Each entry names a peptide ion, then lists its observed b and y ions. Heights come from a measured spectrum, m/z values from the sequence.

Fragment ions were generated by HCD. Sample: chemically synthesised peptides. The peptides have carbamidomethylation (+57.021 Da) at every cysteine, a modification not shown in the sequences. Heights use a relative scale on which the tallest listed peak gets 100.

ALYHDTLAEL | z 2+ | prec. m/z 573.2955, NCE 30
132.102 <77> <y1>
185.128 <12> <b2>
261.145 <12> <y2>
332.182 <5> <y3>
407.708 <6> <b7^2>
443.227 <2> <b8^2>
485.251 <14> <b4>
600.278 <19> <b5>
701.325 <52> <b6>
814.409 <73> <b7>
885.446 <100> <b8>
961.463 <3> <y8>
1014.489 <50> <b9>

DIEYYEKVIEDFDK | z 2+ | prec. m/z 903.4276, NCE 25
147.113 <40> <y1>
229.118 <39> <b2>
262.140 <31> <y2>
358.161 <72> <b3>
409.208 <60> <y3>
521.224 <39> <b4>
524.235 <45> <y4>
643.319 <11> <y10^2>
653.278 <39> <y5>
684.288 <13> <b5>
724.851 <100> <y11^2>
766.362 <35> <y6>
789.372 <86> <y12^2>
813.330 <27> <b6>
845.914 <52> <y13^2>
865.430 <38> <y7>
941.425 <7> <b7>
993.525 <40> <y8>
1040.494 <31> <b8>
1122.568 <36> <y9>
1153.578 <21> <b9>
1282.620 <15> <b10>
1285.631 <37> <y10>
1397.647 <12> <b11>
1448.694 <8> <y11>

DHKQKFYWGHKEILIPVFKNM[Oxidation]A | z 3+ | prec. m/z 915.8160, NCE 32
237.090 <9> <y2>
253.093 <100> <b2>
351.133 <27> <y3>
381.188 <22> <b3>
479.228 <27> <y4>
509.247 <33> <b4>
626.297 <32> <y5>
637.342 <13> <b5>
664.320 <9> <b10^2>
725.365 <5> <y6>
728.368 <15> <b11^2>
792.889 <20> <b12^2>
822.418 <71> <y7>
849.431 <30> <b13^2>
905.973 <35> <b14^2>
935.502 <11> <y8>
947.473 <11> <b7>
962.515 <43> <b15^2>
1048.586 <6> <y9>
1060.576 <6> <b17^2>
1133.553 <8> <b8>

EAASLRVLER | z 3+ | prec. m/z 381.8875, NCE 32
175.119 <35> <y1>
304.162 <5> <y2>
336.711 <9> <y5^2>
393.253 <28> <y6^2>
417.246 <10> <y3>
436.769 <100> <y7^2>
472.288 <90> <y8^2>
507.806 <18> <y9^2>
516.314 <18> <y4>

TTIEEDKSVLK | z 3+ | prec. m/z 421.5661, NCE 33
147.113 <100> <y1>
203.103 <54> <b2>
260.197 <56> <y2>
287.700 <7> <y5^2>
345.213 <14> <y6^2>
359.265 <18> <y3>
409.201 <2> <b7^2>
409.735 <8> <y7^2>
445.229 <2> <b4>
446.297 <67> <y4>
474.256 <37> <y8^2>
530.798 <36> <y9^2>
574.392 <39> <y5>
581.322 <7> <y10^2>
689.419 <32> <y6>
818.462 <62> <y7>
904.426 <2> <b8>
947.504 <92> <y8>
1060.589 <2> <y9>

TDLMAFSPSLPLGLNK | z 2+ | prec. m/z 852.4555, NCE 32
147.113 <2> <y1>
217.082 <21> <b2>
261.156 <14> <y2>
330.166 <56> <b3>
374.240 <3> <y3>
431.261 <17> <y4>
461.206 <9> <b4>
469.787 <4> <y9^2>
513.303 <4> <y10^2>
532.244 <12> <b5>
544.345 <3> <y5>
641.398 <100> <y6>
679.312 <4> <b6>
754.482 <10> <y7>
841.514 <6> <y8>
938.567 <73> <y9>
1025.599 <54> <y10>
1172.667 <41> <y11>
1243.704 <31> <y12>
1374.745 <9> <y13>

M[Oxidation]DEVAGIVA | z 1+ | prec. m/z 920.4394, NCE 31
189.123 <5> <y2>
263.070 <59> <b2>
392.112 <100> <b3>
491.181 <42> <b4>
562.218 <22> <b5>
619.239 <43> <b6>
732.323 <21> <b7>